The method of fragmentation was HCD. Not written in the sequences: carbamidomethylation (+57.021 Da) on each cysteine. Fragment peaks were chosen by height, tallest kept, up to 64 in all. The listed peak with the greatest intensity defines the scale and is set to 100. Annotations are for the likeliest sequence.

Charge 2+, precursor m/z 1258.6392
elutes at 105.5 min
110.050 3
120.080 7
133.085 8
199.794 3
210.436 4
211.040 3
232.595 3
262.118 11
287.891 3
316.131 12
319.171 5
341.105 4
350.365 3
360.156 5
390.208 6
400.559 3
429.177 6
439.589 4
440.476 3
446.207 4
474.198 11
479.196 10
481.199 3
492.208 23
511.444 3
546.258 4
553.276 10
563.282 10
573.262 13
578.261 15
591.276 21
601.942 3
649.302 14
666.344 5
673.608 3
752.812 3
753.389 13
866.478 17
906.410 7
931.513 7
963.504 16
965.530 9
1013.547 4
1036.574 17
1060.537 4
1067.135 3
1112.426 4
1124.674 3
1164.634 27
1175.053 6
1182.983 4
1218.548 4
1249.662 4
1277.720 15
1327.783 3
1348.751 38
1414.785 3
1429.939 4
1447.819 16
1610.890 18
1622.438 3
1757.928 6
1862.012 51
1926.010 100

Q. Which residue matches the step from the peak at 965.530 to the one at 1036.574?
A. The residue mass of alanine (A) is 71.037, which matches the gap of 71.044.

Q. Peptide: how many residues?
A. The peptide is 23 residues long.

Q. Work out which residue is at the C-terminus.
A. Residue: arginine (R).

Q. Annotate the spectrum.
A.
| m/z | ion |
|---|---|
| 319.171 | y(3) |
| 390.208 | y(4) |
| 553.276 | y(5) |
| 753.389 | y(7) |
| 866.478 | y(8) |
| 965.530 | y(9) |
| 1036.574 | y(10) |
| 1164.634 | y(11) |
| 1277.720 | y(12) |
| 1348.751 | y(13) |
| 1447.819 | y(14) |
| 1610.890 | y(15) |
| 1757.928 | y(16) |
| 1926.010 | y(18) |
| 963.504 | y(18)^2 |
| 492.208 | b(4) |
| 591.276 | b(5) |
| 906.410 | b(8) |
| 1862.012 | y(18)-CH4SO |
| 931.513 | y(18)-CH4SO^2 |
| 360.156 | b(3)-H2O |
| 474.198 | b(4)-H2O |
| 573.262 | b(5)-H2O |
| 563.282 | a(5) |
| 262.118 | FN internal |
| 316.131 | PAM[Oxidation] internal |
| 479.196 | PAM[Oxidation]Y internal |
| 578.261 | PAM[Oxidation]YV internal |
| 649.302 | PAM[Oxidation]YVA internal |
| 120.080 | imm. F |

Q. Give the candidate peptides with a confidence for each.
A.
#1 ETFNVPAM[Oxidation]YVAIQAVLSLYASGR: very strong

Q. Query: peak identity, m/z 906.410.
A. The signal at m/z 906.410 is annotated b(8): the first 8 residues (ETFNVPAM), charge 1+.

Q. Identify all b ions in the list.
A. b4, b5 and b8.